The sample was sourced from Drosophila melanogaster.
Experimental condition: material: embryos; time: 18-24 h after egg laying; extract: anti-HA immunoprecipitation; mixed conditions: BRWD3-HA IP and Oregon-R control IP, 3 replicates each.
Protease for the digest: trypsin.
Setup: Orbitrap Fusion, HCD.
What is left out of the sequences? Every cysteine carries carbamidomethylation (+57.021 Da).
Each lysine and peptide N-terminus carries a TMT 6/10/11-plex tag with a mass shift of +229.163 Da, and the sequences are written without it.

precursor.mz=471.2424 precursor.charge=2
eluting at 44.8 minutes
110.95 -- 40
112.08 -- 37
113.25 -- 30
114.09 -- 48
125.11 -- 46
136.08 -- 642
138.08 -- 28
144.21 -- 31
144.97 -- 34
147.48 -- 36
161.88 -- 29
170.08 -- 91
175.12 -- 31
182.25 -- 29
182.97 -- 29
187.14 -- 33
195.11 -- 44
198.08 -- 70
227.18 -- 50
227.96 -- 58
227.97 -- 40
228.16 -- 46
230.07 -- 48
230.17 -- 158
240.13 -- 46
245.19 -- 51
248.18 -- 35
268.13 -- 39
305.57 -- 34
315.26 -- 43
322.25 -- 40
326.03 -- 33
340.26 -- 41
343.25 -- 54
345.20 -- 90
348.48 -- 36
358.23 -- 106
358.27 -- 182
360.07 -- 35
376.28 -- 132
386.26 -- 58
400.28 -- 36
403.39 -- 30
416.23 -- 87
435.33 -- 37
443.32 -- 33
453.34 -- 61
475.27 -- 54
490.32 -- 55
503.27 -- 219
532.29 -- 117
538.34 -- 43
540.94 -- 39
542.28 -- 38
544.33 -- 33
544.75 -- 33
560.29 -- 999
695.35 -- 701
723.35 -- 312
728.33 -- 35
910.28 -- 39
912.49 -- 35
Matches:
1) DASGYIS, probability 75%
2) anything else, probability 25%
Neutral mass: 940.470 Da
Fragment assignments:
560.29  b4
695.35  a5
136.08  Imm-Y
723.35  b5
503.27  b3
230.17  tag ion
532.29  a4
345.20  b1
416.23  b2
475.27  a3
542.28  b4-H2O